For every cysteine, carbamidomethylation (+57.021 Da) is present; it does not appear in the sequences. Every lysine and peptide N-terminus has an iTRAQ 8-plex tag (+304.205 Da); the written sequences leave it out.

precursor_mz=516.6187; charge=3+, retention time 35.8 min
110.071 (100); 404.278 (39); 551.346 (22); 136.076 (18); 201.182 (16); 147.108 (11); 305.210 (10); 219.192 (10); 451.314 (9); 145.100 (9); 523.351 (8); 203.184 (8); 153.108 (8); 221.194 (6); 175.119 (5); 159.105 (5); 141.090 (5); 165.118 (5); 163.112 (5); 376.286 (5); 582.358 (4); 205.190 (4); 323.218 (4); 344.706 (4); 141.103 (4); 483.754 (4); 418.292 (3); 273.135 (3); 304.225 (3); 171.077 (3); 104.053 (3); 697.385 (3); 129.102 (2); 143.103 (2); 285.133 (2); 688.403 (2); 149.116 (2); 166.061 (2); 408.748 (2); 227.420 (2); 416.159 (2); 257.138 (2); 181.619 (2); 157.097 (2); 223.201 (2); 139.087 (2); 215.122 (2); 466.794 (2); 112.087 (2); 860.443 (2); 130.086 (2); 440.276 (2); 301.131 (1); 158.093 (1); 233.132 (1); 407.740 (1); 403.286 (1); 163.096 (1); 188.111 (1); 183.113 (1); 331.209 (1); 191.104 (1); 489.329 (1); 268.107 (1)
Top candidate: VFHYDMK
Est. probability: 0.98
Modified residues: only the fixed ones
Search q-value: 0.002
Protein's organism: Capra hircus
Precursor neutral mass: 1546.834 Da
Matched peaks: 110.071 imm. H, 404.278 b1, 551.346 b2, 136.076 imm. Y, 305.210 tag ion, 451.314 y1, 523.351 a2, 376.286 a1, 582.358 y2, 344.706 b3^2, 483.754 b5^2, 273.135 HY-CO internal, 104.053 imm. M, 697.385 y3, 285.133 FH internal, 688.403 b3, 257.138 FH-CO internal, 860.443 y4, 301.131 HY internal

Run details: The origin of the sample is Capra hircus. Conditions of this sample: strain: Anhui white goat; material: ovary; itraq mix: prepubertal and pubertal ovaries. The proteins were cleaved with trypsin. Acquired on Q Exactive HF.